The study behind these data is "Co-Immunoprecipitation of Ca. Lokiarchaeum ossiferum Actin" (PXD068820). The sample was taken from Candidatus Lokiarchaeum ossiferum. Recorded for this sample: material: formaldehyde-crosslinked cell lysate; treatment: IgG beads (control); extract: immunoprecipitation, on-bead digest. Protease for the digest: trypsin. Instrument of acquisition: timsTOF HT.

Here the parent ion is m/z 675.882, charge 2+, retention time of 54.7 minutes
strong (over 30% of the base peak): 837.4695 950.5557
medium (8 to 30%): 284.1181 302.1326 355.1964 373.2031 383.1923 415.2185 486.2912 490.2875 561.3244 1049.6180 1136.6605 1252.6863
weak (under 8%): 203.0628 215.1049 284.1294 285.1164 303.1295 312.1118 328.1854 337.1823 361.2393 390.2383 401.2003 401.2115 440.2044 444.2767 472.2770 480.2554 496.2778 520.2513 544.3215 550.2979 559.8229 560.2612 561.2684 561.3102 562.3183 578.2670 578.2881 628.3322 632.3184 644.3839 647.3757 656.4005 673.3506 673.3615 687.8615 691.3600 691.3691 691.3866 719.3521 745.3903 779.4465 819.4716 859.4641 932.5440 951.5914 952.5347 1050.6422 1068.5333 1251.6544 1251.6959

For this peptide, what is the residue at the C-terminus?
That is lysine (K).

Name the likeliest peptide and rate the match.
VDSVLYLAETIK [high, 99%]

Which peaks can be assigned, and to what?
b2 (215.1049), b3-H2O (284.1294), b3 (302.1326), y3 (361.2393), b4-H2O (383.1923), int. LYL (390.2383), b4 (401.2003), int. DSVL (415.2185), y4-H2O (472.2770), y4 (490.2875), b5-H2O (496.2778), y10-H2O^2 (559.8229), y5 (561.3244), y6-H2O (656.4005), y7-H2O (819.4716), y7 (837.4695), y8-H2O (932.5440), y8 (950.5557), y9 (1049.6180), y10 (1136.6605), y11 (1251.6959)

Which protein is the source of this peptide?
GDP-L-fucose synthase (NEF87_003990, A0ABY6HWA6), residues 285 to 296.

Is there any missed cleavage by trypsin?
The peptide contains none.

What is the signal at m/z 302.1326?
That's b3 at m/z 302.1326, in other words the first 3 residues (VDS), charge 1+.

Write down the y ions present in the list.
y3, y4, y5, y7, y8, y9, y10 and y11.